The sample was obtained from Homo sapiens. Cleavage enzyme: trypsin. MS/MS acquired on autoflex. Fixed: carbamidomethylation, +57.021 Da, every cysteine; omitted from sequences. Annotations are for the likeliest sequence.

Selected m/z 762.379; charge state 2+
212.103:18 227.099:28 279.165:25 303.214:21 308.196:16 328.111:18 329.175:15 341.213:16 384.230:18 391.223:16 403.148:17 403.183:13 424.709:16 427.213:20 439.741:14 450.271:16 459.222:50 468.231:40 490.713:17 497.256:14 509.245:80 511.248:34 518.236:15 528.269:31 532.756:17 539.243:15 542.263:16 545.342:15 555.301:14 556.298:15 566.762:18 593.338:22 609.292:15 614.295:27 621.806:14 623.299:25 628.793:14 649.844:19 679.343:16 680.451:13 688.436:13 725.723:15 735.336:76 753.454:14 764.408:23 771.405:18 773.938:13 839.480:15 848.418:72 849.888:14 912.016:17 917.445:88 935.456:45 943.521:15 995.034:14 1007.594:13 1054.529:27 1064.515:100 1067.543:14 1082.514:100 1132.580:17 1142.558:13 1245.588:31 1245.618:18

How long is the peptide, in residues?
Its length is 13 residues.

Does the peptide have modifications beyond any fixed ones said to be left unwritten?
Negative.

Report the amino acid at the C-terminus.
Phenylalanine, F.

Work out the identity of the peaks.
509.25 (b5), 735.34 (b7), 848.42 (b8), 424.71 (b8^2), 935.46 (b9), 468.23 (b9^2), 1082.51 (b10), 1245.59 (b11), 623.30 (b11^2), 771.41 (y6-18), 917.45 (b9-18), 459.22 (b9-18^2), 1064.52 (b10-18), 532.76 (b10-18^2), 614.30 (b11-18^2), 1054.53 (a10), 212.10 (internal NP)

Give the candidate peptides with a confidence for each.
SHLGNPELSFYLF
Estimated confidence: 99%